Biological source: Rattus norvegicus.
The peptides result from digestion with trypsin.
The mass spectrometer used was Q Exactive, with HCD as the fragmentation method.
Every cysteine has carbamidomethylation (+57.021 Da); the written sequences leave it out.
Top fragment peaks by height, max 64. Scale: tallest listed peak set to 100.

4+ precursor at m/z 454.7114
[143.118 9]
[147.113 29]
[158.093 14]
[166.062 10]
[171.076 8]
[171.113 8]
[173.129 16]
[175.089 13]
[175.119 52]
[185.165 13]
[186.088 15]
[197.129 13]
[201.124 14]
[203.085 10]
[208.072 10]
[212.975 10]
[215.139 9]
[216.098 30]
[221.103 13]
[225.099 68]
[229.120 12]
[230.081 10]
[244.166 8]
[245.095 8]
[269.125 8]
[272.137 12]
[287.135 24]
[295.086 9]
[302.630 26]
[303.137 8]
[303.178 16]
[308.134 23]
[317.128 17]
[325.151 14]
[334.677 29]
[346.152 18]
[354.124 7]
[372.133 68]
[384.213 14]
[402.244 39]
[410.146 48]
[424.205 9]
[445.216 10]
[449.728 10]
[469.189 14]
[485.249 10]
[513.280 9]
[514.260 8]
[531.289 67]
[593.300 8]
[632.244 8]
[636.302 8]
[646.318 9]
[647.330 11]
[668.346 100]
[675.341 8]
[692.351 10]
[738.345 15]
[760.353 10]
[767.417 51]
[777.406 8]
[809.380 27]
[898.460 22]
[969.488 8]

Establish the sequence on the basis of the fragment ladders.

The precursor, m/z 454.7114 with charge state 4+, has neutral mass 1814.816 Da.

The y ladder begins at 19.018 (water plus a proton) and is read from the C-terminus:
y1 175.119: +156.101 = R
y2 303.178: +128.059 = Q
y3 402.244: +99.066 = V
y4 531.289: +129.045 = E
y5 668.346: +137.057 = H
y6 767.417: +99.071 = V
y7 898.460: +131.043 = M
y8 969.488: +71.028 = A
Subtract the last y ion from the whole peptide (MH+): 846.34 = a stretch that the mass alone does not identify

From the N-terminus, the b series, with one proton (1.007) as its origin:
b2 225.099: +224.092 = a gap that may be H + S (this step gives no order)
b3 372.133: +147.034 = M(+15.99)
b4 469.189: +97.056 = P
b5 632.244: +163.055 = Y

The complement of y 969.488 lies 215.10 from b 632.244: a gap that may be N + T, or Q + S (this step gives no order)

From these steps alone: <gap 224.092>M(ox)PY<gap 215.10>AMVHEVQR.

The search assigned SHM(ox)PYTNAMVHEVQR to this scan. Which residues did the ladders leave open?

SH weighs 224.091, for the gap of 224.092.
TN weighs 215.091, for the gap of 215.10.
The whole peptide comes to 1814.819 Da, against 1814.816 measured.

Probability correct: 0.99
Explained peaks: 175.119 is y1; 303.178 is y2; 402.244 is y3; 531.289 is y4; 668.346 is y5; 334.677 is y5 2+; 767.417 is y6; 384.213 is y6 2+; 898.460 is y7; 449.728 is y7 2+; 969.488 is y8; 485.249 is y8 2+; 225.099 is b2; 372.133 is b3; 469.189 is b4; 632.244 is b5; 158.093 is y1-NH3; 513.280 is y4-H2O; 514.260 is y4-NH3; 308.134 is b3-CH4SO; 354.124 is b3-H2O; 175.089 is int. AM-CO; 186.088 is int. NA; 201.124 is int. EV-CO; 203.085 is int. AM; 216.098 is int. TN; 229.120 is int. EV; 245.095 is int. M(ox)P; 269.125 is int. TNA-H2O; 287.135 is int. TNA; 317.128 is int. NAM